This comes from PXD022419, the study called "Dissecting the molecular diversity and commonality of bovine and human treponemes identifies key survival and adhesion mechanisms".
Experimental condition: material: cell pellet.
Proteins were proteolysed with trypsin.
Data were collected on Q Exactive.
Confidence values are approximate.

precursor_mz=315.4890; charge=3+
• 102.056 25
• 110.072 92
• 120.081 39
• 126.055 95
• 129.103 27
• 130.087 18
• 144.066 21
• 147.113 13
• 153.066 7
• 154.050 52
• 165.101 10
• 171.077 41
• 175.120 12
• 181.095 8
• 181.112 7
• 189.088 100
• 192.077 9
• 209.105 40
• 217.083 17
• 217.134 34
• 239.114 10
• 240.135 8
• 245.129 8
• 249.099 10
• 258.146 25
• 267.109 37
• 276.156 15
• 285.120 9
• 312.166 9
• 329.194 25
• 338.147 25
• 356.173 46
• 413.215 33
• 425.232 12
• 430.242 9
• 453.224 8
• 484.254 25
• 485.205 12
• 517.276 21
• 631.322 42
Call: SEPFAHEK
Confidence in the match: 99%
Calculated monoisotopic mass: 943.4399 Da
Error: +5.5 ppm
Bond coverage: 6 of 7
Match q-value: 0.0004
Neutral mass: 943.445 Da
Residues the ladder does not order: S1-E2
Annotation: 102.056 imm(E); 110.072 imm(H); 120.081 imm(F); 129.103 y1-H2O; 130.087 y1-NH3; 147.113 y1; 189.088 a2; 209.105 int(AH); 217.083 b2; 217.134 int(PF-CO); 239.114 int(HE-CO); 245.129 int(PF); 249.099 int(HE-H2O); 258.146 y2-H2O; 267.109 int(HE); 276.156 y2; 338.147 int(AHE); 356.173 int(FAH); 413.215 y3; 453.224 int(PFAH); 484.254 y4; 631.322 y5